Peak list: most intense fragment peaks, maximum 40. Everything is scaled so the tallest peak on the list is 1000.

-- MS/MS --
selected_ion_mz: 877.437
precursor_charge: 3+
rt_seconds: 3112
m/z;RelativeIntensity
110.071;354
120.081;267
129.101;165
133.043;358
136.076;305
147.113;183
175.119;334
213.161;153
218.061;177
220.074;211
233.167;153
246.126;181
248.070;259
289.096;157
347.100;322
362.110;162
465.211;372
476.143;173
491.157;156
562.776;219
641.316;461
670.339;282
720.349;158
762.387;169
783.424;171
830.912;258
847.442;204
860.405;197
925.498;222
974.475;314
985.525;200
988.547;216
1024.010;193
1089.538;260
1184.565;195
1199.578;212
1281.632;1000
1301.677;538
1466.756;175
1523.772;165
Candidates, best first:
1. C[+57.0215]SNEAVLVATFHPTDPTVLITC[+57.0215]GK (probable)
Elemental formula: C114H184N30O37S2
Share of listed intensity explained: 34%
Cleavages seen: 8 of 23
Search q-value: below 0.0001
From protein: EMAP like 2 (EML2, A0A3Q1LJU5)
Observed mass: 2629.289 Da
Order taken from the database: C1-S2, A5-V6, L7-H12, P13-D15, P16-I20, T21-G23
What each peak is: 110.071: imm. H, 120.081: imm. F, 129.101: y1-H2O, 133.043: a1, 147.113: y1, 220.074: a2, 248.070: b2, 362.110: b3, 465.211: y4, 491.157: b4, 985.525: y18++, 988.547: y9, 1301.677: y12

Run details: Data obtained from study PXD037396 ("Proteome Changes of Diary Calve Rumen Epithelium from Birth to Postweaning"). Sample species: Bos taurus. Sample details: strain: Holstein; material: rumen epithelium. Proteolytic enzyme: trypsin. Data were collected with HCD fragmentation on Q Exactive HF.